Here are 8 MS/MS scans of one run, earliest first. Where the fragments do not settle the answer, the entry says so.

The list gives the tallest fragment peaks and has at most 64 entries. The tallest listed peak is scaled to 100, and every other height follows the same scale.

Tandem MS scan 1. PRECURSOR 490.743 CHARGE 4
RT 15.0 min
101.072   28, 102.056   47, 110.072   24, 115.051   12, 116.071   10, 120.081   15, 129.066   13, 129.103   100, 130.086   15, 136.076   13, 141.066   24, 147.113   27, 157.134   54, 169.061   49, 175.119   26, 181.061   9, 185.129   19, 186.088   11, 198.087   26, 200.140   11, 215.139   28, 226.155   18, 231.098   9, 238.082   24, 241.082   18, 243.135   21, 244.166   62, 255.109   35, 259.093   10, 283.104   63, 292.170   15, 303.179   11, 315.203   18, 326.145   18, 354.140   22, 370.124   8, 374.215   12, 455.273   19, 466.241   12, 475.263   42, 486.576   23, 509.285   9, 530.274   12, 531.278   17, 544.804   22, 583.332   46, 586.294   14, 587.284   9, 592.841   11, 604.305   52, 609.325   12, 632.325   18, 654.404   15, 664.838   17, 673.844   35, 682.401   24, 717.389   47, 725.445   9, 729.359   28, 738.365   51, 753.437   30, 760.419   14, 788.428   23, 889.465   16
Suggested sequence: EGGGAIEEEAKEKTSEAPK, probability 0.99
Share of listed intensity explained: 44%
Measured neutral mass: 1958.943 Da
Peak labels: a_1 at 102.056 | y_1-H2O at 129.103 | y_1-NH3 at 130.086 | y_1 at 147.113 | b_2-H2O at 169.061 | GGA internal at 186.088 | y_2-H2O at 226.155 | y_2 at 244.166 | b_4-H2O at 283.104 | y_3 at 315.203 | b_5-H2O at 354.140 | y_9^2 at 509.285 | y_14^3 at 530.274 | y_5 at 531.278 | y_10^2 at 544.804 | y_11^2 at 609.325 | y_6 at 632.325 | y_12-H2O^2 at 664.838 | y_12^2 at 673.844 | y_13-H2O^2 at 729.359 | y_13^2 at 738.365 | y_7 at 760.419 | y_8 at 889.465
Probably mixed in: ARQVQVALETAQR/3 at m/z 490.61, with y_1 at 175.119 | y_2 at 303.179 | y_3 at 374.215 | b_4 at 455.273 | y_4 at 475.263 | b_5 at 583.332 | y_5 at 604.305 | b_6 at 682.401 | y_6 at 717.389 | b_7 at 753.437 | y_7 at 788.428

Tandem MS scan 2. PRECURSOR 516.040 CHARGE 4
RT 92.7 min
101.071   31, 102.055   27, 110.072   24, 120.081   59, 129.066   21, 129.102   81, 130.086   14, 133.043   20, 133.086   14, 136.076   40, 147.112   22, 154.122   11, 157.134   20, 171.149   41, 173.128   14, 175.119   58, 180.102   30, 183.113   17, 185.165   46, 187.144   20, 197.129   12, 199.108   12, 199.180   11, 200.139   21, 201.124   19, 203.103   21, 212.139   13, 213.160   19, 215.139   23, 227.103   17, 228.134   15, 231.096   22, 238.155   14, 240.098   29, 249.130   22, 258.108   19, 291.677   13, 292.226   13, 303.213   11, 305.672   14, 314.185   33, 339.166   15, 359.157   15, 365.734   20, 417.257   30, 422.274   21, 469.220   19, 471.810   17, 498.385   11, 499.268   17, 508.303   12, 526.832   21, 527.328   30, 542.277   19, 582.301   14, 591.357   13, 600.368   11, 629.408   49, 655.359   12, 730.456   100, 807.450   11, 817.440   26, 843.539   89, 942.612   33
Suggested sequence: (ac)-M(ox)KVAC(cam)ITEQVLTLVNKR, probability 0.90
Share of listed intensity explained: 38%
Measured neutral mass: 2060.131 Da
Peak labels: imm Q at 101.071 | imm E at 102.055 | imm C(cam) at 133.043 | y_1 at 175.119 | y_2 at 303.213 | TEQ internal at 359.157 | y_6^2 at 365.734 | y_3 at 417.257 | y_7^2 at 422.274 | y_8^2 at 471.810 | y_9-H2O^2 at 526.832 | y_9-NH3^2 at 527.328 | y_10-H2O^2 at 591.357 | y_10^2 at 600.368 | y_5 at 629.408 | y_6 at 730.456 | y_7 at 843.539 | y_8 at 942.612

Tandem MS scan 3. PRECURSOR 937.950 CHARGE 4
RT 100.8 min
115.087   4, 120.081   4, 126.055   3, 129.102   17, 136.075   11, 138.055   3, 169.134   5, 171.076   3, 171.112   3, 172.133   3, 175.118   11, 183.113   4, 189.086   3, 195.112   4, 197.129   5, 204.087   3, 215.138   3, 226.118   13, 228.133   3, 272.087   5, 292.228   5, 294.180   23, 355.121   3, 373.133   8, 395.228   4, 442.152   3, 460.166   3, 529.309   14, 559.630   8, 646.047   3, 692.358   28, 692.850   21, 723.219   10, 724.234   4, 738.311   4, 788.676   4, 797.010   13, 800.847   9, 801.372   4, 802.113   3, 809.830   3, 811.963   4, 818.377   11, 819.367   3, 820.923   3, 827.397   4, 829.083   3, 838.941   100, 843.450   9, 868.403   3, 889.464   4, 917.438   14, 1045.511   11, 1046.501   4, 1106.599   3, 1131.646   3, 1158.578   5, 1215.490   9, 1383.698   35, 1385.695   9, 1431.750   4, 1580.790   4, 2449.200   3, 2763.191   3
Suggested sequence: DSSTSYTETKDPSSGQEVATPPVPQLQVC(cam)EPKER with an M+1 precursor, probability 0.90
Share of listed intensity explained: 64%
Measured neutral mass: 3747.771 Da (M+1 peak)
Peak labels: imm Y at 136.075 | PV-CO internal at 169.134 | ST-H2O internal at 171.076 | VA internal at 171.112 | y_1 at 175.118 | ST internal at 189.086 | PP internal at 195.112 | PV internal at 197.129 | PQ internal at 226.118 | QV internal at 228.133 | b_3-H2O at 272.087 | PPV internal at 294.180 | b_4-H2O at 373.133 | TPPV internal at 395.228 | b_5-H2O at 460.166 | y_4 at 529.309 | y_14^3 at 559.630 | y_11^2 at 692.358 | y_6 at 818.377 | y_14^2 at 838.941 | y_15^2 at 889.464 | y_7 at 917.438 | y_8 at 1045.511 | y_9 at 1158.578 | b_11 at 1215.490 | y_11 at 1383.698

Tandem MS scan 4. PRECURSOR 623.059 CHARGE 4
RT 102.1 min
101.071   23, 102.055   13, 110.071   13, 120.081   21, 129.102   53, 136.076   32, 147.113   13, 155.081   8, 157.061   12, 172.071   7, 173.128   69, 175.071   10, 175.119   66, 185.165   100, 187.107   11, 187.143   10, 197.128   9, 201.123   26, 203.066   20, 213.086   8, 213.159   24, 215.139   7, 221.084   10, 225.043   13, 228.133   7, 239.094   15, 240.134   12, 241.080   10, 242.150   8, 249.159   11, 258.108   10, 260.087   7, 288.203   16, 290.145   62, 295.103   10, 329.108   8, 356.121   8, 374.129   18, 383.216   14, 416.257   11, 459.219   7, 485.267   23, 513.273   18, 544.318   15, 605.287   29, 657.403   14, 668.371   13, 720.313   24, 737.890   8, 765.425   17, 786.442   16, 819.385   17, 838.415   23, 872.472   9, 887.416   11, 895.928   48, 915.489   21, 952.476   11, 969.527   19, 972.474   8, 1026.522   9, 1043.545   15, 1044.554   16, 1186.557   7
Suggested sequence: LVSDGNIN(deam)SDRIQEKVDSIDDR, probability 0.85
Share of listed intensity explained: 40%
Measured neutral mass: 2488.207 Da
Peak labels: imm Q at 101.071 | imm E at 102.055 | y_1 at 175.119 | a_2 at 185.165 | b_2 at 213.159 | SDG internal at 260.087 | y_2 at 290.145 | SDGN internal at 374.129 | y_5 at 605.287 | y_6 at 720.313 | y_7 at 819.385 | y_14^2 at 838.415 | y_15-NH3^2 at 887.416 | y_15^2 at 895.928 | y_16^2 at 952.476

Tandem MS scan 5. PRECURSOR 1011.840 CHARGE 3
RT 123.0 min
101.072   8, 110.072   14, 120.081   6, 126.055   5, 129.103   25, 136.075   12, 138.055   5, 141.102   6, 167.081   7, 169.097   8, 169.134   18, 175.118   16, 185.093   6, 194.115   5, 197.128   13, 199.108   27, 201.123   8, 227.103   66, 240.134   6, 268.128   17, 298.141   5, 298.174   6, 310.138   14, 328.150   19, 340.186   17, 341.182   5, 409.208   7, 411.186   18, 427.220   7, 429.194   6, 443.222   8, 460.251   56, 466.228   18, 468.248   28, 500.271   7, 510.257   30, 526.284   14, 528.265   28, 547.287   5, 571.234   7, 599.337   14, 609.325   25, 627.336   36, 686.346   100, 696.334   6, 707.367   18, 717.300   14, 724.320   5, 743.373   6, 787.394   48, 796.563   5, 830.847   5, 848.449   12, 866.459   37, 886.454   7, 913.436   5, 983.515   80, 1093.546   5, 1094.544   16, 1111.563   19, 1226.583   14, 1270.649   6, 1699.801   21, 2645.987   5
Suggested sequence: TPETVVPAAPELQPSTSTDQPVTPEPTSR with an M+1 precursor, probability 0.90
Share of listed intensity explained: 81%
Measured neutral mass: 3032.498 Da (M+1 peak)
Peak labels: imm Q at 101.072 | PA-CO internal at 141.102 | PS-H2O internal at 167.081 | PA internal at 169.097 | VP-CO internal at 169.134 | y_1 at 175.118 | PS internal at 185.093 | VP internal at 197.128 | b_2 at 199.108 | TV internal at 201.123 | PE internal at 227.103 | PAA internal at 240.134 | APE internal at 298.141 | PVT internal at 298.174 | b_3-H2O at 310.138 | b_3 at 328.150 | PEL internal at 340.186 | b_4-H2O at 411.186 | PETV internal at 427.220 | b_4 at 429.194 | y_4-NH3 at 443.222 | y_4 at 460.251 | PAAPE internal at 466.228 | a_5 at 500.271 | b_5-H2O at 510.257 | PETVV internal at 526.284 | b_5 at 528.265 | y_10-H2O^2 at 547.287 | a_6 at 599.337 | b_6-H2O at 609.325 | b_6 at 627.336 | y_6 at 686.346 | y_7 at 787.394 | b_9-H2O at 848.449 | b_9 at 866.459 | y_8 at 886.454 | y_9 at 983.515 | y_10-H2O at 1093.546 | y_10-NH3 at 1094.544 | y_10 at 1111.563 | y_11 at 1226.583 | y_16 at 1699.801

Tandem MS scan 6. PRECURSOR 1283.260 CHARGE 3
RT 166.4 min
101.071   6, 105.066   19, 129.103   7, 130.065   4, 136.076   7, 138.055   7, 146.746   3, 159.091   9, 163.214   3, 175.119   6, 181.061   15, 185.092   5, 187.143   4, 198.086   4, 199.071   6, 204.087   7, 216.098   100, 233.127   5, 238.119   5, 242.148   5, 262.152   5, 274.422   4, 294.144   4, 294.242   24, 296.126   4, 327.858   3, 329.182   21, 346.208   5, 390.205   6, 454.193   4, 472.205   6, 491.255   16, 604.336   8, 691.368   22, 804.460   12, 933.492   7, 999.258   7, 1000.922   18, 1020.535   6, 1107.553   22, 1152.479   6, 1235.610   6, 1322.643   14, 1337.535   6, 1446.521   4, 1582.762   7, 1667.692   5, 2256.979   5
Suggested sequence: SQLQGPSSSEYWKEWPSAESPYSQSSELSLTGASR with an M+1 precursor, probability 0.55; else SQLQ(deam)GPSSSEYWKEWPSAESPYSQSSELSLTGASR, probability 0.35
Either deamidation, or the instrument picked a heavier isotope.
Measured neutral mass: 3846.758 Da (M+1 peak)
Peak labels (best match): imm Q at 101.071 | imm Y at 136.076 | imm W at 159.091 | y_1 at 175.119 | PS internal at 185.092 | b_2-H2O at 198.086 | b_2-NH3 at 199.071 | b_2 at 216.098 | QL internal at 242.148 | y_2 at 262.152 | b_3 at 329.182 | y_4 at 390.205 | y_5 at 491.255 | y_6 at 604.336 | y_7 at 691.368 | y_8 at 804.460 | y_9 at 933.492 | y_10 at 1020.535 | y_11 at 1107.553 | y_12 at 1235.610 | y_13 at 1322.643 | y_15 at 1582.762

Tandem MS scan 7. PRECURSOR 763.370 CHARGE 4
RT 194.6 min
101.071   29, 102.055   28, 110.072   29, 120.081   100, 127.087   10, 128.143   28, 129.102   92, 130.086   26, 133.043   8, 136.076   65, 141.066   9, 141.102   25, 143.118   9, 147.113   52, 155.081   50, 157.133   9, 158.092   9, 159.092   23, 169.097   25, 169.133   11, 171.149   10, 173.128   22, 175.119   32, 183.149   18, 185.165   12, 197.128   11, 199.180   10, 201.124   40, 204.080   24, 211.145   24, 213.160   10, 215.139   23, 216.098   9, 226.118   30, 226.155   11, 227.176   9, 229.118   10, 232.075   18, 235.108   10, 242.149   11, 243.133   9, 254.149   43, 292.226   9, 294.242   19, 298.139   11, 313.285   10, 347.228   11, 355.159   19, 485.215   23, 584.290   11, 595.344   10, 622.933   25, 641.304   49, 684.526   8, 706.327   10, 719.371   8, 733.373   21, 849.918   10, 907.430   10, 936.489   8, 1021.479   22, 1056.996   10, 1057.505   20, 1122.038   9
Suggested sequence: C(cam)APGVVGPAEADIDFDIIRN(deam)DNDTFTVK, probability 0.50; else C(cam)APGVVGPAEADIDFDIIRNDN(deam)DTFTVK, probability 0.40
The site of the modification is ambiguous.
Measured neutral mass: 3049.451 Da
Peak labels (best match): imm E at 102.055 | imm F at 120.081 | y_1-H2O at 129.102 | y_1-NH3 at 130.086 | a_1 at 133.043 | y_1 at 147.113 | a_2 at 204.080 | APG internal at 226.118 | b_2 at 232.075 | PGV internal at 254.149 | PAE internal at 298.139 | y_3 at 347.228 | GPAE internal at 355.159 | b_5 at 485.215 | b_6 at 584.290 | y_5 at 595.344 | b_7 at 641.304 | y_14^2 at 849.918 | y_15^2 at 907.430 | y_17^2 at 1021.479 | y_18^2 at 1056.996 | y_18^2 M+1 at 1057.505

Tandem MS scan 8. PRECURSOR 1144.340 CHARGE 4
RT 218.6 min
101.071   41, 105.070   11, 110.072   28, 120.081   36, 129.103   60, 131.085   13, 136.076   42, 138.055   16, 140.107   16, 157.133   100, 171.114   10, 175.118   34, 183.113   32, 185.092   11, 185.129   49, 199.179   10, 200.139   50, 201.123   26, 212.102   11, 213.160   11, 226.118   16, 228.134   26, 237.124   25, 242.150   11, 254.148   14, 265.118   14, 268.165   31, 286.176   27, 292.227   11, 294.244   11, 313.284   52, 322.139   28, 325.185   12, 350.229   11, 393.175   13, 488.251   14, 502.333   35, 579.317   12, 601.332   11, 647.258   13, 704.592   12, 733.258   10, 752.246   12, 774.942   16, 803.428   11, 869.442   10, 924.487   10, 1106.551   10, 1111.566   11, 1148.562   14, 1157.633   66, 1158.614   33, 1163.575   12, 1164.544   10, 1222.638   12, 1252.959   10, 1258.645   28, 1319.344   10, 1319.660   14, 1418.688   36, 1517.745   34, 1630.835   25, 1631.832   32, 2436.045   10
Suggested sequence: LATYGITVAELTGDHQLC(cam)KEEISATQIIVC(cam)TPEKWDIITR with an M+1 precursor, probability 0.60
Measured neutral mass: 4573.331 Da (M+1 peak)
Peak labels: imm Q at 101.071 | imm H at 110.072 | imm Y at 136.076 | a_2 at 157.133 | y_1 at 175.118 | b_2 at 185.129 | b_3-H2O at 268.165 | b_3 at 286.176 | TYG internal at 322.139 | ATYG internal at 393.175 | b_5-H2O at 488.251 | y_4 at 502.333 | y_9^2 at 579.317 | b_6-H2O at 601.332 | y_6 at 803.428 | y_9 at 1157.633 | b_35^3 at 1319.660 | y_11 at 1418.688 | y_13 at 1630.835 | y_13 M+1 at 1631.832

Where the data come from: Sampled organism(s): Homo sapiens. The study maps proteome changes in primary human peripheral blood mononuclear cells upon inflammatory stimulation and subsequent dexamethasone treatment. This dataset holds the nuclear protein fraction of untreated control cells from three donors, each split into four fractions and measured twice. Recorded for this sample: material: peripheral blood mononuclear cells; treatment: untreated control; extract: nuclear proteins; method: Q Exactive LC-MS/MS. The protein sample was treated with trypsin for digestion. Fragmentation type: HCD.